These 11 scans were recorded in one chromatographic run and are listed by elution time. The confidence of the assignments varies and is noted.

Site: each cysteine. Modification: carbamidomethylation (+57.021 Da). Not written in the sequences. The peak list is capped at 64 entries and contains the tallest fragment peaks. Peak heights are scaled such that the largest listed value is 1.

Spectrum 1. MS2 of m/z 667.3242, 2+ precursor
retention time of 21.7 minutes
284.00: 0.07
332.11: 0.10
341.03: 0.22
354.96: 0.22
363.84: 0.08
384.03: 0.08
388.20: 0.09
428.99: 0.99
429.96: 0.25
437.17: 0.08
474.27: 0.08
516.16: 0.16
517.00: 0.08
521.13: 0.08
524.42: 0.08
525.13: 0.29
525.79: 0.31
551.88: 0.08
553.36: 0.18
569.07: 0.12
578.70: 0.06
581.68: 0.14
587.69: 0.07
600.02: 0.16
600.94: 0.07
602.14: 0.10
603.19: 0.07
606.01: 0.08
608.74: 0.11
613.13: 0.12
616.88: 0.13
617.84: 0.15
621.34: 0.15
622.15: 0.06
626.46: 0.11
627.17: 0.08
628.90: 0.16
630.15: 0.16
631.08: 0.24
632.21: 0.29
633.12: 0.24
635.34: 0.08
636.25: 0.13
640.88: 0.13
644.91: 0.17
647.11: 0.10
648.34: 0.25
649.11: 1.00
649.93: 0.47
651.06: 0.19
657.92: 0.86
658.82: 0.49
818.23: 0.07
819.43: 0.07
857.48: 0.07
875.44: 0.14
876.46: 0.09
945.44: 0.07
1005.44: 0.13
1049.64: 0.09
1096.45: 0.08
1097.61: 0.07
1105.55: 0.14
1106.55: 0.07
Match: INTEGDASAAAGQK as its M+1 isotope
Conf.: confident, 99%
Mods: none; Intensity explained: 22%; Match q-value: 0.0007
Matched peaks: y3 = 332.11; y5 = 474.27; y12++ = 553.36; a6 = 602.14; b6-NH3 = 613.13; b6 = 630.15; y7 = 632.21; p-H2O++ = 657.92; y9 = 818.23; y10-H2O = 857.48; y10 = 875.44; y10 isotope = 876.46; y12 = 1105.55; y12 isotope = 1106.55

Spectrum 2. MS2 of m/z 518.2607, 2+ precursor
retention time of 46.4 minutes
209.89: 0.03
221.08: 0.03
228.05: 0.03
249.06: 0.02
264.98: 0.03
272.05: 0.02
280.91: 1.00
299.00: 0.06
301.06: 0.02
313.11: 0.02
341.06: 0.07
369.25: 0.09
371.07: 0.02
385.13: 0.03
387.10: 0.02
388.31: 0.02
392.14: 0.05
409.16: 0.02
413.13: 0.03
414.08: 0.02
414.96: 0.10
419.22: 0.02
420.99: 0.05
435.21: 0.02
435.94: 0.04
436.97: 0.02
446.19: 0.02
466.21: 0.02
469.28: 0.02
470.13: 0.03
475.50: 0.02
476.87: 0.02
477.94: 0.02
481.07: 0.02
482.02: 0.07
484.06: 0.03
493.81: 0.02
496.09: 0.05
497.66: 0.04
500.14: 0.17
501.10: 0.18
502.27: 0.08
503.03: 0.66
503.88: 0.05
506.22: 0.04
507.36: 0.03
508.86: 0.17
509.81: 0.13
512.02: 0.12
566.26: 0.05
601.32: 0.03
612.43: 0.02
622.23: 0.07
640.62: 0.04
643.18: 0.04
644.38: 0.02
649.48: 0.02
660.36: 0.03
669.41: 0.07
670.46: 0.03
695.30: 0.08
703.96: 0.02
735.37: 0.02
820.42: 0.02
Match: ADLLVMGCR as its M+1 isotope
Conf.: tentative, 50%
Matched peaks: a3 = 272.05; y3 = 392.14; b4 = 413.13; p-H2O++ = 508.86; b5 = 512.02; y5 = 622.23; b6 = 643.18; y6 = 735.37

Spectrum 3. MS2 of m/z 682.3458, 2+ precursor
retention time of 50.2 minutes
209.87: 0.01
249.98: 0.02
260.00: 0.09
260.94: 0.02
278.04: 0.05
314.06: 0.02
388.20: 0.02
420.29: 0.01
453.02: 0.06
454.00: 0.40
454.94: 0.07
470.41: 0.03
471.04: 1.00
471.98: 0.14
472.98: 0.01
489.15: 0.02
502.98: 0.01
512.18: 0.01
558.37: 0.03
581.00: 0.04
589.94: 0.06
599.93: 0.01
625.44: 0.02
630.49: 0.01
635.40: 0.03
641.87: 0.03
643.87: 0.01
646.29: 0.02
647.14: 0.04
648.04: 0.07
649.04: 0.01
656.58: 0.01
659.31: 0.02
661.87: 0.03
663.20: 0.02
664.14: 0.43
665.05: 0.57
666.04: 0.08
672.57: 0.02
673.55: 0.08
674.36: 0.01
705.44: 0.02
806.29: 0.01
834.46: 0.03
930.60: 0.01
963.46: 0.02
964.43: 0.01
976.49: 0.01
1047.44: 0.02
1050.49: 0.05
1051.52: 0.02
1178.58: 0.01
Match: NAQSEEFGIAGLK
Conf.: fairly confident, 90%
Mods: none; Intensity explained: 12%; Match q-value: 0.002; Specificity: one end was not made by the enzyme
Matched peaks: y2 = 260.00; y4 = 388.20; y6 = 558.37; y11++ = 589.94; y12++ = 625.44; p-H2O++ = 673.55; y7 = 705.44; b7 = 806.29; y8 = 834.46; b10 = 1047.44; y10 = 1050.49; y10 isotope = 1051.52

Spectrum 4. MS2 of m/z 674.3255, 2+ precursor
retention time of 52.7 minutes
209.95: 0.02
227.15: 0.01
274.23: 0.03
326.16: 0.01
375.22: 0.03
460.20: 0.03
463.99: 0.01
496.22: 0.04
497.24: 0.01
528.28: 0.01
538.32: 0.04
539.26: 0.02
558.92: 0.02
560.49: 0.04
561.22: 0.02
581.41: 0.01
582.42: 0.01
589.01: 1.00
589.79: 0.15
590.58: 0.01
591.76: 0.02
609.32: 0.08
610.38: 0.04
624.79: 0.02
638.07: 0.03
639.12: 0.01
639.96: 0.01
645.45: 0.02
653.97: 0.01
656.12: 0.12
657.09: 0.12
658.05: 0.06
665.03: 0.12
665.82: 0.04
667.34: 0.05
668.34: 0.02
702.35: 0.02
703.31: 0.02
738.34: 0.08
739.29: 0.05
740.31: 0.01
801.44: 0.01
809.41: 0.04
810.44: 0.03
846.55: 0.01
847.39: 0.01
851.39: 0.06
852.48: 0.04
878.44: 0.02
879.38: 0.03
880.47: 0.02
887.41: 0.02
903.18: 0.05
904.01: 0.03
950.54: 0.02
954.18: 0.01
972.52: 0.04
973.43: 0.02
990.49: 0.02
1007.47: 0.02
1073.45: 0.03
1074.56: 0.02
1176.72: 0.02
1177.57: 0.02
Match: unassigned

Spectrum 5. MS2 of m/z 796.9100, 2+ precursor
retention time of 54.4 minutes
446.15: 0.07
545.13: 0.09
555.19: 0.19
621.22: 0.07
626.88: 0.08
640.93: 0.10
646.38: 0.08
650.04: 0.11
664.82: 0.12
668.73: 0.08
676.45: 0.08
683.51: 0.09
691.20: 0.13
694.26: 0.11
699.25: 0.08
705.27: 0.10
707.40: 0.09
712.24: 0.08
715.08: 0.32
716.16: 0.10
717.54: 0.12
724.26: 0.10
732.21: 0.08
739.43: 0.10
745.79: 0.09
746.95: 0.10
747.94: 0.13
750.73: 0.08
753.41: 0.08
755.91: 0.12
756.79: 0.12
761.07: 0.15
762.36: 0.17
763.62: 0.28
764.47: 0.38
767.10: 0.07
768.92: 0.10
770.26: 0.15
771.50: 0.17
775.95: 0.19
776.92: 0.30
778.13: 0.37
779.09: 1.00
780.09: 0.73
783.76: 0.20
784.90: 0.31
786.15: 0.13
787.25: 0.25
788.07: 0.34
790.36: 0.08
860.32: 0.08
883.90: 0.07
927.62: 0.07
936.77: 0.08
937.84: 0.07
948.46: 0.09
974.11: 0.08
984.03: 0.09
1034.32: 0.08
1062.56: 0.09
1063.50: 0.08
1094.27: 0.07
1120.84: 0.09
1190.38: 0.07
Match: SAATAQMDTAVVALSR as its M+1 isotope
Conf.: tentative, 60%
Matched peaks: y4 = 446.15; y5 = 545.13; y14++ = 717.54; b9-NH3 = 860.32; b10 = 948.46; y10 = 1062.56

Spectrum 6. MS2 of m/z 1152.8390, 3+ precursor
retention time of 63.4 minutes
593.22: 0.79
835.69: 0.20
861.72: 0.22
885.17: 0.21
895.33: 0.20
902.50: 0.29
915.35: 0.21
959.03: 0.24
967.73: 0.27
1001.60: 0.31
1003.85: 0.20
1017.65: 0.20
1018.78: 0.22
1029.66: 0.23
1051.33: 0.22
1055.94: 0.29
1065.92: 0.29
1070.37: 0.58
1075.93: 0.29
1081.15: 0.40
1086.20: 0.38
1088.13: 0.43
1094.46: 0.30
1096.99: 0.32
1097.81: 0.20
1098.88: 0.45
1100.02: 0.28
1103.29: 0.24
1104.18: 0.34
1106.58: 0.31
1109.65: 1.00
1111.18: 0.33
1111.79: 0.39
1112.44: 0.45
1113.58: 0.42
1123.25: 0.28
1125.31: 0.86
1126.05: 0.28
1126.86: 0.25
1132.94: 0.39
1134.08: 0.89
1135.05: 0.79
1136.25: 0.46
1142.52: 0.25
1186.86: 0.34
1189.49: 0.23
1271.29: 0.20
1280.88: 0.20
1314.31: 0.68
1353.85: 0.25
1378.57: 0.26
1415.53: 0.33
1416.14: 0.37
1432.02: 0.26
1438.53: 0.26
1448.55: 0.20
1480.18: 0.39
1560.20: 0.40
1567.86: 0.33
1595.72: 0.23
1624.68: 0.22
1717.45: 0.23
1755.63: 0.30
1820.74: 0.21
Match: AEPAEEPANDDGELTASGEEEEPADPNALANFR as its M+1 isotope
Conf.: fairly confident, 90%
Mods: none; Intensity explained: 9%; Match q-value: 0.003
Matched peaks: y8 = 902.50; y18++ = 959.03; y9 = 1017.65; y20++ = 1065.92; y27++ = 1415.53; b14 = 1438.53; b31++ = 1567.86

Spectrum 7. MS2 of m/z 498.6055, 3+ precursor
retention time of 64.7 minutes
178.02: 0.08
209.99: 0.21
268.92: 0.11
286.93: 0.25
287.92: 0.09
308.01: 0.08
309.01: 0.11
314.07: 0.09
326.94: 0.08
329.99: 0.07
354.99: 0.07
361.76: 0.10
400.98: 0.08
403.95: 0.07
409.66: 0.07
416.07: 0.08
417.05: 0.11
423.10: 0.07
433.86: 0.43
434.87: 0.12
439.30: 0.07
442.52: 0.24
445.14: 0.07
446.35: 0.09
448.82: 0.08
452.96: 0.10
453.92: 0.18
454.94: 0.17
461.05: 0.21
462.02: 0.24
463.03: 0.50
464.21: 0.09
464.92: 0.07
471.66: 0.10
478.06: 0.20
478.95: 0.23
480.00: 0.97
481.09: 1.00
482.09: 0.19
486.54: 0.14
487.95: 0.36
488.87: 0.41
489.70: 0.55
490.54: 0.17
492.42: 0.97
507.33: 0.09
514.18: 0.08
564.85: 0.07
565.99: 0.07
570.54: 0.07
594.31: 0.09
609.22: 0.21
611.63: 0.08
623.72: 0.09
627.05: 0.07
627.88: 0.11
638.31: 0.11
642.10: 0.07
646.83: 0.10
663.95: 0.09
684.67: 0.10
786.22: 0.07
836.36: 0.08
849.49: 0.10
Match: RDELLGSLYDLAK as its M+1 isotope
Conf.: fairly confident, 95%
Mods: none; Intensity explained: 19%; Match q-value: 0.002
Matched peaks: y6++ = 361.76; b3 = 400.98; y8++ = 433.86; y4 = 446.35; p-H2O+++ = 492.42; b4 = 514.18; y5 = 609.22; y11++ = 611.63; b11++ = 638.31

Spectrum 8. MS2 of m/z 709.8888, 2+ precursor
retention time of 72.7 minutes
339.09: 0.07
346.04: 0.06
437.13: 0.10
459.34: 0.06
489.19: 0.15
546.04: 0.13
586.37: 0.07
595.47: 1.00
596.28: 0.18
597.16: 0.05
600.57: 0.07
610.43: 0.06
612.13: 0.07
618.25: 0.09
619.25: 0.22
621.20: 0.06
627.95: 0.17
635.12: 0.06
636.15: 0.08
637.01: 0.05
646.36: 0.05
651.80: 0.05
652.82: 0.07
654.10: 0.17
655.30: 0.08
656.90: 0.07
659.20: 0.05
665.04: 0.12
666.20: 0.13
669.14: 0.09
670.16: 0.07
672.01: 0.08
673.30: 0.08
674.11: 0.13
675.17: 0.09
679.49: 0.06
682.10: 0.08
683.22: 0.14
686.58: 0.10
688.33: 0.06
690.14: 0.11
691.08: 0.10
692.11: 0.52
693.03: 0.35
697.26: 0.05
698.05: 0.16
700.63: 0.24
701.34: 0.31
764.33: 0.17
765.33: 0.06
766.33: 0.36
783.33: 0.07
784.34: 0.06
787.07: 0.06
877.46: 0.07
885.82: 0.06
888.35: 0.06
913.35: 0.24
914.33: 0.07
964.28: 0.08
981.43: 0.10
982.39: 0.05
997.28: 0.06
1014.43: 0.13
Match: LDPSQIVEVYVR as its M+1 isotope
Conf.: confident, 99%
Mods: none; Intensity explained: 28%; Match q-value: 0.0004
Matched peaks: y3 = 437.13; y10++ = 595.47; b6-H2O = 636.15; y11++ = 652.82; b6 = 654.10; b6 isotope = 655.30; p-NH3++ = 701.34; y6 = 764.33; y6 isotope = 765.33; y7 = 877.46; b9 = 981.43; b9 isotope = 982.39

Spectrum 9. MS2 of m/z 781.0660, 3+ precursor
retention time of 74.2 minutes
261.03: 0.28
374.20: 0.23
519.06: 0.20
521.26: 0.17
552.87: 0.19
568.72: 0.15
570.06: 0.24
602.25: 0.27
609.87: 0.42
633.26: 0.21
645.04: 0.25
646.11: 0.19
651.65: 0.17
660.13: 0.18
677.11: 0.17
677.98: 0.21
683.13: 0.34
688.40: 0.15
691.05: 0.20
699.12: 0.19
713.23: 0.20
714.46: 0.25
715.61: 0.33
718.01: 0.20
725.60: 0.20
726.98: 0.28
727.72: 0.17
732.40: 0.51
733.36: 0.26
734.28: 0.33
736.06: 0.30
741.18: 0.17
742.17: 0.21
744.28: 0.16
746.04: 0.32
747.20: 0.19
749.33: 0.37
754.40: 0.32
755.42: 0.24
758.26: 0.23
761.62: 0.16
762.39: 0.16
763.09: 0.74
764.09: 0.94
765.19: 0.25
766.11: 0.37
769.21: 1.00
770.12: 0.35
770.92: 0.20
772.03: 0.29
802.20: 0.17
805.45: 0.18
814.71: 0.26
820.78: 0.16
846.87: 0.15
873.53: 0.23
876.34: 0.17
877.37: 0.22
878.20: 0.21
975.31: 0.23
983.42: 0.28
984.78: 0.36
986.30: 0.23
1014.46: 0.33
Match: YNAALSYTNQDLIASLNLNNK as its M+1 isotope
Conf.: fairly confident, 85%
Mods: none; Intensity explained: 12%; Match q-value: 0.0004
Matched peaks: y2 = 261.03; y5 = 602.25; b12++ = 677.98; y6 = 715.61; b13++ = 734.28; y7 = 802.20; y8 = 873.53; b18++ = 983.42

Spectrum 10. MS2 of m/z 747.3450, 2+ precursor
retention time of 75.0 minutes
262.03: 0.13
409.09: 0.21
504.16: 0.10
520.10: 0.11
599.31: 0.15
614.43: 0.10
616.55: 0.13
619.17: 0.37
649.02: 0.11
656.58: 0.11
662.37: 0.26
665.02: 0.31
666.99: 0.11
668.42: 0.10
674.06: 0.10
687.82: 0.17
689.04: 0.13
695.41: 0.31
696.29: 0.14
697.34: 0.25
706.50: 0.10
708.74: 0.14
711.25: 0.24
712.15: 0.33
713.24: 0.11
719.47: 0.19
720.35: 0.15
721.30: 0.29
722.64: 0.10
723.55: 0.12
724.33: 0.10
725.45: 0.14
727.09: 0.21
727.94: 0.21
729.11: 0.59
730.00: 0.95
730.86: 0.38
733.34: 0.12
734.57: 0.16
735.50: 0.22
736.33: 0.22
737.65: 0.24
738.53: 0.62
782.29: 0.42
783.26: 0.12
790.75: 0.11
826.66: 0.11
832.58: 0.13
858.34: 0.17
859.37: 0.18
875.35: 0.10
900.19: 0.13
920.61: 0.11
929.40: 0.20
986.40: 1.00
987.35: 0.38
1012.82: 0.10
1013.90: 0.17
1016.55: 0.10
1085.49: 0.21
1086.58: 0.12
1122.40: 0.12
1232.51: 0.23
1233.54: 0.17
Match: FNFVGFYN[+0.9840]GWNK
Conf.: confident, 99%
Mods: deamidation on N8; Intensity explained: 35%
Matched peaks: b2 = 262.03; b3 = 409.09; y4 = 504.16; y5 = 619.17; b6 = 712.15; b6 isotope = 713.24; p-H2O++ = 738.53; y6 = 782.29; y6 isotope = 783.26; b7-NH3 = 858.34; b7 = 875.35; y7 = 929.40; y8 = 986.40; y8 isotope = 987.35; y9 = 1085.49; y9 isotope = 1086.58; y10 = 1232.51

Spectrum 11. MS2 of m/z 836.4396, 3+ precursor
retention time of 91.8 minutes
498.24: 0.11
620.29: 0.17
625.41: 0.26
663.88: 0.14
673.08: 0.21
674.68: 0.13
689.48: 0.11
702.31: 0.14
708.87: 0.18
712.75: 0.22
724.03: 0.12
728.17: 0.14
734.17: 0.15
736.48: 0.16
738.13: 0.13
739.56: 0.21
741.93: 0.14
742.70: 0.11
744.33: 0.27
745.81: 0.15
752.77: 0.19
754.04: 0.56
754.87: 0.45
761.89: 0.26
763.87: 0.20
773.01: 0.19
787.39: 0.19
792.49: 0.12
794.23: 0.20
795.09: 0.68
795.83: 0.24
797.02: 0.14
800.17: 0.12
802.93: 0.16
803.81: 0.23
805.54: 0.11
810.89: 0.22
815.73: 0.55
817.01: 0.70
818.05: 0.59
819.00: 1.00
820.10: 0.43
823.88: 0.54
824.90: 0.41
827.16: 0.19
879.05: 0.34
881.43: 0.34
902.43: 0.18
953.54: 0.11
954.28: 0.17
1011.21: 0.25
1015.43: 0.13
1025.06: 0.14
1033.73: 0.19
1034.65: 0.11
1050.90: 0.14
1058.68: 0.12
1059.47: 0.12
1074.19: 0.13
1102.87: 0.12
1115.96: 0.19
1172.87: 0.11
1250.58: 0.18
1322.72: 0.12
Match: AGVLVGTGM[+15.9949]GGLQVFSDGVQNLLEK as its M+2 isotope
Conf.: fairly confident, 90%
Mods: oxidation on M9; Intensity explained: 13%; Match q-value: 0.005
Matched peaks: b15++ = 702.31; y6 = 744.33; b16++ = 745.81; y14++ = 795.83; y15++ = 823.88; b19++ = 881.43; y9 = 1015.43; y20++ = 1033.73

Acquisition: Proteolysis was carried out with trypsin. Fragmentation: CID. Fragments were measured at unit resolution, so match them within 0.5 m/z.